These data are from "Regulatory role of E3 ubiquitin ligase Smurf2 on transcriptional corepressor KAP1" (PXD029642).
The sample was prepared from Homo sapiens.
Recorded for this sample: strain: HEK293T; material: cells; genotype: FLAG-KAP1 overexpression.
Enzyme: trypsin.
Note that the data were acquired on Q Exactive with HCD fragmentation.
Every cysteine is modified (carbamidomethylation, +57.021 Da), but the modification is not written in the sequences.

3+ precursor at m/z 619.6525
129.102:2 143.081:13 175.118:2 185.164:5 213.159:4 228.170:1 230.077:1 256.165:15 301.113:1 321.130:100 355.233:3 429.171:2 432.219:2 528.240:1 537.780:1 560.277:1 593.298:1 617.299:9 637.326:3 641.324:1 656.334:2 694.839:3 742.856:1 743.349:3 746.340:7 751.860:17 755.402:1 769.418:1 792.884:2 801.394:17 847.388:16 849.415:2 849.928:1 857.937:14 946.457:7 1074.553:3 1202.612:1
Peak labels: 801.39 is y14^2, 751.86 is y13^2, 847.39 is y7, 256.17 is b2, 857.94 is y15^2, 143.08 is b1, 617.30 is y5, 946.46 is y8, 746.34 is y6, 185.16 is LV-28 internal, 213.16 is LV internal, 694.84 is y12^2, 1074.55 is y9, 637.33 is y11^2, 743.35 is y13-17^2, 355.23 is b3, 792.88 is y14-17^2, 175.12 is y1, 429.17 is NDAQ internal, 432.22 is y3, 301.11 is NDA internal, 537.78 is y9^2, 1202.61 is y10, 228.17 is a2, 230.08 is ND internal, 560.28 is y4, 742.86 is y13-18^2, 593.30 is y10-17^2
Possible sequences:
#1 (carb)-VLVNDAQKVTEGQQER 0.85
#2 another sequence or form 0.15
Modified residues: carbamylation on the N-terminus | Chemical formula: C76H129N25O29 | Precursor mass error: -1.7 ppm | Matched intensity: 58% | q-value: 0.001 | Precursor neutral mass: 1855.936 Da | Residues the ladder does not order: Q14-E15